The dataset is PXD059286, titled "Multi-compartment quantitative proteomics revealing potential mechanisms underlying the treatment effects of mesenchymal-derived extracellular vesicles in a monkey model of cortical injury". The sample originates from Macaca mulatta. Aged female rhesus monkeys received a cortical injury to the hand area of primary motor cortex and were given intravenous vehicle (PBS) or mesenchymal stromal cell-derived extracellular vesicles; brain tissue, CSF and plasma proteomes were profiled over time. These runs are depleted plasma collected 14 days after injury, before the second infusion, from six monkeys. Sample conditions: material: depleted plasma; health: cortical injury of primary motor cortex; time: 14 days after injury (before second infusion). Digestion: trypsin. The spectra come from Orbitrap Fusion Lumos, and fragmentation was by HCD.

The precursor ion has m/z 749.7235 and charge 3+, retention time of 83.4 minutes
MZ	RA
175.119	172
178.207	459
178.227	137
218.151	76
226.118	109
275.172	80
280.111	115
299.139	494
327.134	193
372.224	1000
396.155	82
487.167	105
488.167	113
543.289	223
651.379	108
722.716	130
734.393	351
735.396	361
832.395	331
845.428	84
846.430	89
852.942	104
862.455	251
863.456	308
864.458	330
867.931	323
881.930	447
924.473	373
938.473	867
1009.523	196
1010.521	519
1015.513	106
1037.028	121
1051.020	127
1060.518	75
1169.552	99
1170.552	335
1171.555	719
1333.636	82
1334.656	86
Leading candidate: SRALDMENFRTEVNVLPGAK
Assignment confidence: high, 90%
Close rivals: none found
Chemical formula: C96H159N29O31S; Precursor mass error: +0.4 ppm; Intensity explained: 34%; Bond coverage: 7 of 19; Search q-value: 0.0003; Neutral mass: 2246.149 Da; Order not shown by the fragments: S1-D5, M6-N14
Peaks accounted for: 218.151 (y2) | 226.118 (internal PGA) | 275.172 (y3) | 372.224 (y4) | 543.289 (b5) | 832.395 (b14^2+) | 852.942 (y15^2+) | 881.930 (b15^2+) | 938.473 (b16^2+) | 1015.513 (b18^2+) | 1051.020 (b19^2+)